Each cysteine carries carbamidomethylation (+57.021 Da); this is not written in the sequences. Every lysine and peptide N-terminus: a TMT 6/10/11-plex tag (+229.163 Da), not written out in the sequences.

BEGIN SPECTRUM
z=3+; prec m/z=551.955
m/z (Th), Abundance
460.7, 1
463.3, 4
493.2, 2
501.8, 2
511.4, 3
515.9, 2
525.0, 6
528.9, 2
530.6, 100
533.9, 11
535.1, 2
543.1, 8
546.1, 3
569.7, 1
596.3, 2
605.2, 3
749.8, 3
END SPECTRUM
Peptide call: unassigned
Neutral mass: 1652.843 Da

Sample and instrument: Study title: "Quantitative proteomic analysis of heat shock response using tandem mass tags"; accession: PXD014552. Sample origin: Saccharomyces cerevisiae. Sample conditions: run type: fraction series; method: TMT 2-plex, multinotch SPS-MS3, Orbitrap Fusion; fraction: fraction 10. Expect fragment mass errors of up to 0.5 m/z.